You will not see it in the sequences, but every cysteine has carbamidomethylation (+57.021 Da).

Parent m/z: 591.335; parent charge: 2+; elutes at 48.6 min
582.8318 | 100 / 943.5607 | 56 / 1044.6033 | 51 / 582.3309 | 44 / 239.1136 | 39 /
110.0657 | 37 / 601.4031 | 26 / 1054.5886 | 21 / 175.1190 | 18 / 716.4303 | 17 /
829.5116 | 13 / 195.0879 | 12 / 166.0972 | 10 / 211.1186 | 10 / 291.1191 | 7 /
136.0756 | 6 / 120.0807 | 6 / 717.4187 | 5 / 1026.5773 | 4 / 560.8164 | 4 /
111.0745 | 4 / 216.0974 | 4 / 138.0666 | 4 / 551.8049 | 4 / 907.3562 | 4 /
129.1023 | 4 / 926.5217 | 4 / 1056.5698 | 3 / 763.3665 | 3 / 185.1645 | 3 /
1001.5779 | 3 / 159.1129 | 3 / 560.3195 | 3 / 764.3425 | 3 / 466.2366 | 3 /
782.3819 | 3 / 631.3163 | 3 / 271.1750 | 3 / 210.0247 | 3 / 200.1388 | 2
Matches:
1. HTNIDTVIIR - 99%
Elemental formula: C51H88N16O16
Theoretical neutral mass: 1180.6564 Da
Matched intensity: 53%
Protein: Isocitric dehydrogenase subunit beta (Idh3b, Q9VD58)
Position in protein: 144-153
Organism: Drosophila melanogaster
Precursor neutral mass: 1180.655 Da
Stretches of unproven order: T6-I9
Assigned peaks: 943.5607 -> y8+, 1044.6033 -> y9+, 582.3309 -> parent-H2O++, 239.1136 -> b2+, 601.4031 -> y5+, 175.1190 -> y1+, 716.4303 -> y6+, 829.5116 -> y7+, 211.1186 -> a2+, 216.0974 -> internal-TN, 926.5217 -> y8-NH3+, 763.3665 -> b7-H2O+, 466.2366 -> b4+, 271.1750 -> y2-NH3+

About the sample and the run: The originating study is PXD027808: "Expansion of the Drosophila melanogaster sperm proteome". In terms of species, the sample is from Drosophila melanogaster. Recorded for this sample: strain: w1118; material: sperm from seminal vesicles; time: 7 days old; medium: cornmeal medium. Digestion of the proteins employed trypsin. The spectra were recorded on Q Exactive.